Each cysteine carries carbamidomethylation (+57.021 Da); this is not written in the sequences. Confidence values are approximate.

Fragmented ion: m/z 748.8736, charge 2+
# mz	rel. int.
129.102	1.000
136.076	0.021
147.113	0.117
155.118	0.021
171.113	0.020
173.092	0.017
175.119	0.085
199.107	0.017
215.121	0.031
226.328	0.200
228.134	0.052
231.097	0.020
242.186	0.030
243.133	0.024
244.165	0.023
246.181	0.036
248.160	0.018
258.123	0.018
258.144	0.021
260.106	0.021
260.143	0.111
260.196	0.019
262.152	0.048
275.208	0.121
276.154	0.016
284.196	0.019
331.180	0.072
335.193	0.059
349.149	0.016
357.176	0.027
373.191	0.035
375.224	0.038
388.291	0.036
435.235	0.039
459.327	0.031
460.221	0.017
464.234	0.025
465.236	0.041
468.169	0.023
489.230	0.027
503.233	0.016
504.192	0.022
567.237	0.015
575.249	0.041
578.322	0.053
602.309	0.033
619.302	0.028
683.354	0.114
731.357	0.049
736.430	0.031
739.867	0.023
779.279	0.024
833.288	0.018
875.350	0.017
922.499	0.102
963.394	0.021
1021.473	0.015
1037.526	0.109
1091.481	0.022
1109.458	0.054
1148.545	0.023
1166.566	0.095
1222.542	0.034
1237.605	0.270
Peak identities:
y1	147.113
y2	275.208
y3	388.291
y4	459.327
y6	736.430
y8	922.499
y9	1037.526
y10	1166.566
y11	1237.605
y11++	619.302
y12++	683.354
b2	260.143
b3	331.180
b4	460.221
b5	575.249
b8	875.350
b10	1109.458
b11	1222.542
y1-H2O	129.102
prec-H2O++	739.867
internal-NYA	349.149
Y immonium	136.076
Leading candidate: MKAEDGENYAIKK 0.99
Mods: none
Elemental formula: C64H105N17O22S
Intensity explained: 64%
Bonds covered: 11 of 12
Neutral mass: 1495.733 Da
Order taken from the database: G6-E7

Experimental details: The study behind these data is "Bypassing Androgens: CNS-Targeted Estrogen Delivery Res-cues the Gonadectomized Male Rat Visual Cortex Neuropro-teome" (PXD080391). Organism of origin: Rattus norvegicus. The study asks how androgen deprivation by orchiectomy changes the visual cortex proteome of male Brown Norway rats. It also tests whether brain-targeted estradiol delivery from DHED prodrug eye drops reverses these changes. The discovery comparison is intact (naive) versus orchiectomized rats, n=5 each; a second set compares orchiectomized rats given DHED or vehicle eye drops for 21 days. Experimental condition: strain: Brown Norway; material: visual cortex; treatment: orchiectomy. The peptides come from proteins digested with trypsin. Acquisition was done on Orbitrap Exploris 480.